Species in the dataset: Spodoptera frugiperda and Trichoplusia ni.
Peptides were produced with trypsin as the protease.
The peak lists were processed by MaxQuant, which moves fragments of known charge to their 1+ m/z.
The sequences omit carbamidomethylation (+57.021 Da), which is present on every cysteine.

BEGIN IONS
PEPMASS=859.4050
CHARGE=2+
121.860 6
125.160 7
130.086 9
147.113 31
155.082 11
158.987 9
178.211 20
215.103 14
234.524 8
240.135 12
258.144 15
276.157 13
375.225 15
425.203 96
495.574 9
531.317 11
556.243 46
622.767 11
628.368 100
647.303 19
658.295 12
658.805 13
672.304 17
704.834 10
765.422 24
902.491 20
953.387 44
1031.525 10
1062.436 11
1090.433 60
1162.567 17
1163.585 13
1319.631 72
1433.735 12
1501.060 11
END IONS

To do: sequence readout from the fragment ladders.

Taking the precursor at m/z 859.4050 with its charge of 2+, we get a neutral mass of 1716.795 Da.

The y series goes from the C-terminus, and its starting value is water plus a proton (19.018):
y1 147.113: +128.095 = K
y2 276.157: +129.044 = E
y3 375.225: +99.068 = V
y ion 531.317: +156.092 = tentatively R, or G + V, order unknown
y ion 628.368: +97.051 = P
y ion 765.422: +137.054 = H
y ion 902.491: +137.069 = H
y ion 1031.525: +129.034 = E
y ion 1162.567: +131.042 = M
Remaining mass between the last y ion and MH+: 555.24 = an unread stretch

The b series goes from the N-terminus, and its starting value is a proton (1.007):
b ion 425.203: +424.196 = an unread stretch
b ion 556.243: +131.040 = M
b ion 953.387: +397.144 = an unread stretch
b ion 1090.433: +137.046 = H

Partial sequence: [gap 424.196]MMEHHP[gap 156.092]VEK.

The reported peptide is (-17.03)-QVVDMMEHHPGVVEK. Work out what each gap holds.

(-17.03)-QVVD accounts for the 424.196 gap (calc. 424.196).
GV accounts for the 156.092 gap (calc. 156.090).
The whole peptide comes to 1716.796 Da, against 1716.795 measured.

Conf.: very high
Annotation: 628.37: y6 | 425.20: b4 | 1090.43: b9 | 556.24: b5 | 953.39: b8 | 147.11: y1 | 765.42: y7 | 902.49: y8 | 647.30: y11 2+ | 672.30: b12 2+ | 1162.57: y10 | 375.23: y3 | 258.14: y2-H2O | 215.10: internal VD | 276.16: y2 | 622.77: b11 2+ | 531.32: y5 | 155.08: internal PG | 1031.53: y9 | 704.83: y12 2+ | 130.09: y1-NH3